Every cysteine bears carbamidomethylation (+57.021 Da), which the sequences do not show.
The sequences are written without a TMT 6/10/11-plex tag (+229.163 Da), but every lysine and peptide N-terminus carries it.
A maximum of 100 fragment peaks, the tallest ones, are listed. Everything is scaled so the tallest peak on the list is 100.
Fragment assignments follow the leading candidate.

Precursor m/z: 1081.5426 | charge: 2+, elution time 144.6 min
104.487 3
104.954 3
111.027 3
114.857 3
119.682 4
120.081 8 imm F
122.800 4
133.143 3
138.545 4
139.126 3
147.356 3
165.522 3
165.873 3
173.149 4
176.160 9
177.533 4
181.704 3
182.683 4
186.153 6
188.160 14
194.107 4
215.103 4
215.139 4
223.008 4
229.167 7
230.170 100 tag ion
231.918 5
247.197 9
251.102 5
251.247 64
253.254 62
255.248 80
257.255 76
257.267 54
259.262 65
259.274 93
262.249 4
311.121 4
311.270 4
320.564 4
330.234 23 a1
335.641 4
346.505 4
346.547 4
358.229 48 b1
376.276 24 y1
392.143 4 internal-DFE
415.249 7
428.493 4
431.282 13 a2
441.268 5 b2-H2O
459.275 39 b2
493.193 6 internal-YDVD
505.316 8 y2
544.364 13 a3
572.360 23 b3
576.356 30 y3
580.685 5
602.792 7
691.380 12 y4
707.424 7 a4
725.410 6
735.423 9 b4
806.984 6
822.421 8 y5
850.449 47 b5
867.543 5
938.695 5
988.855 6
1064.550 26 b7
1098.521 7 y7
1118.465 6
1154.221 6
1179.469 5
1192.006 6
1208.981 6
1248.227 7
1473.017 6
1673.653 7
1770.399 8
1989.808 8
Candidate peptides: {"QTLYDVDFEMDAEK": "99%"}
Modifications: only the fixed ones
Molecular formula: C90[13C]8H150N18[15N]2O32S
Bonds covered: 11 of 13
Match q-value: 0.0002
Residues the ladder does not order: V6-D7, F8-E9

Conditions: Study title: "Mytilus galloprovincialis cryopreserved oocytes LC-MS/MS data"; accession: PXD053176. The sample under study is from Mytilus galloprovincialis. Sample conditions: material: oocytes; multiplexed conditions: seawater control, DMSO 1.5 M, ethylene glycol 1.5 M, each cryoprotectant with flash freezing or monitored slow freezing; fraction: 3. Proteins were digested with trypsin. Spectra were acquired on LTQ Orbitrap Elite.